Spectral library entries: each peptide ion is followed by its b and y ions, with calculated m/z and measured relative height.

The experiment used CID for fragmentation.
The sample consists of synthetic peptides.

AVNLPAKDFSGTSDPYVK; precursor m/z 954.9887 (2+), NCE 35
285.16	3	b3+
398.24	2	b4+
409.24	1	y3+
506.30	56	y4+
621.32	2	y5+
672.33	2	y12++
708.36	3	y6+
756.37	16	y14++
809.45	8	b8+
812.91	6	y15++
832.40	3	b16++
866.43	6	y8+
869.94	9	y16++
881.94	5	b17++
919.47	2	y17++
1043.55	3	b10+
1100.53	13	y10+
1201.62	2	b12+
1215.55	16	y11+
1288.65	2	b13+
1343.65	5	y12+
1403.68	100	b14+
1414.68	4	y13+
1511.74	46	y14+
1663.80	3	b16+
1762.86	3	b17+

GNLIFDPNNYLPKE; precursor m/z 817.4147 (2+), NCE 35
276.16	9	y2+
285.16	17	b3+
373.21	90	y3+
398.24	17	b4+
486.29	34	y4+
487.75	10	y8++
545.31	15	b5+
618.80	5	y10++
649.36	11	y5+
660.34	27	b6+
675.34	15	y11++
731.88	17	y12++
743.89	45	b13++
757.39	9	b7+
763.40	9	y6+
788.90	11	y13++
871.43	4	b8+
877.44	2	y7+
974.49	65	y8+
985.47	11	b9+
1089.52	54	y9+
1148.54	30	b10+
1236.59	73	y10+
1261.62	100	b11+
1349.67	12	y11+
1358.67	10	b12+

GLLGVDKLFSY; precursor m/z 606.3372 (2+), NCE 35
182.08	13	y1+
269.11	58	y2+
284.20	10	b3+
341.22	9	b4+
416.18	16	y3+
440.29	31	b5+
472.28	3	b9++
515.80	21	b10++
521.28	70	y9++
529.27	4	y4+
555.31	7	b6+
657.36	8	y5+
683.41	6	b7+
772.39	63	y6+
796.49	32	b8+
871.46	14	y7+
928.48	44	y8+
943.56	100	b9+
1030.59	40	b10+
1041.56	6	y9+

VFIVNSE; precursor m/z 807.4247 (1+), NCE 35
235.09	4	y2+
247.14	27	b2+
349.14	17	y3+
360.23	87	b3+
448.20	61	y4+
459.30	93	b4+
561.29	63	y5+
573.34	100	b5+
660.37	91	b6+
708.36	6	y6+

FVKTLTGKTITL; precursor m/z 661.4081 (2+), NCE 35
233.15	14	y2+
247.14	5	b2+
316.70	1	y6++
346.23	2	y3+
367.23	2	y7++
375.24	9	b3+
423.77	2	y8++
438.27	2	b8++
447.28	3	y4+
474.29	3	y9++
476.29	16	b4+
488.79	8	b9++
538.34	100	y10++
545.34	35	b10++
575.38	12	y5+
587.87	25	y11++
589.37	30	b5+
595.86	72	b11++
632.40	44	y6+
690.42	23	b6+
733.45	49	y7+
747.44	11	b7+
846.53	36	y8+
875.53	37	b8+
947.58	63	y9+
976.58	12	b9+
1075.67	15	y10+
1089.67	36	b10+
1190.71	1	b11+

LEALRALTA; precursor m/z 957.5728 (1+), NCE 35
314.17	7	b3+
427.26	3	b4+
531.32	4	y5+
583.36	26	b5+
644.41	7	y6+
654.39	5	b6+
715.45	100	y7+
767.48	8	b7+
844.49	2	y8+
868.53	15	b8+

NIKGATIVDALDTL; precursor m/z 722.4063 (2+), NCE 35
228.13	1	b2+
233.15	3	y2+
348.18	3	y3+
356.23	1	b3+
456.76	3	b9++
461.26	2	y4+
484.29	6	b5+
492.28	8	b10++
532.30	3	y5+
548.82	6	b11++
585.34	5	b6+
606.34	12	b12++
608.84	1	y12++
647.32	21	y6+
656.86	100	b13++
665.38	5	y13++
698.42	16	b7+
746.39	9	y7+
797.49	23	b8+
859.48	3	y8+
912.51	9	b9+
960.52	4	y9+
983.55	13	b10+
1088.58	3	y11+
1096.64	21	b11+
1211.66	12	b12+
1216.68	6	y12+

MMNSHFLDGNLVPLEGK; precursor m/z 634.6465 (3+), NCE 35
204.13	1	y2+
263.09	1	b2+
272.16	4	y5++
321.69	2	y6++
333.18	1	y3+
431.19	1	b7++
446.26	1	y4+
488.70	5	b8++
517.22	1	b9++
521.28	2	y10++
543.31	100	y5+
574.24	9	b10++
601.22	2	b5+
642.38	30	y6+
680.31	21	b12++
748.29	1	b6+
755.47	7	y7+
820.43	5	y15++
849.90	5	b15++
861.37	3	b7+
869.51	1	y8+
885.95	3	y16++
926.53	2	y9+
976.40	4	b8+
1033.42	2	b9+
1041.56	2	y10+
1147.47	3	b10+
1260.55	2	b11+
1359.62	1	b12+